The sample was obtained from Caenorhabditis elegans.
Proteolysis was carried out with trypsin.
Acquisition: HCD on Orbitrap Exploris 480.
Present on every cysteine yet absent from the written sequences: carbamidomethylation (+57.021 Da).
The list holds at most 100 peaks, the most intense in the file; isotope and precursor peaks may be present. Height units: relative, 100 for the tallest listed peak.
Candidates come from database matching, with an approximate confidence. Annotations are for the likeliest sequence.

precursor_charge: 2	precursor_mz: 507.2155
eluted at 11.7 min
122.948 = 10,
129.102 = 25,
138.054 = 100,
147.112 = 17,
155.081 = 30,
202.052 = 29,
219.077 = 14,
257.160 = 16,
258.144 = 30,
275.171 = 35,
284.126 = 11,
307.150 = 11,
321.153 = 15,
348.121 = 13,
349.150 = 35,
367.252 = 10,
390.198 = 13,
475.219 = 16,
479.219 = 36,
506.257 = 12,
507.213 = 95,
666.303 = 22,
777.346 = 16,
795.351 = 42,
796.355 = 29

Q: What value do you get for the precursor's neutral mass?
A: (m/z − 1.00728) × 2 = 1012.416 Da.

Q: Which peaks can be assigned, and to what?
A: 507.213: prec^2; 795.351: y6; 275.171: y2; 155.081: b2-CH4SO; 258.144: y2-NH3; 796.355: y6 M+1; 129.102: y1-H2O; 666.303: y5; 147.112: y1; 257.160: y2-H2O; 777.346: y6-H2O; 219.077: b2; 348.121: b3; 390.198: y3

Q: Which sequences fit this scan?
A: AM(ox)EFEDQK
Posterior probability: 99%

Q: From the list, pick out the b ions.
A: b2 and b3.

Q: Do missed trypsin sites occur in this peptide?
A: Zero missed sites.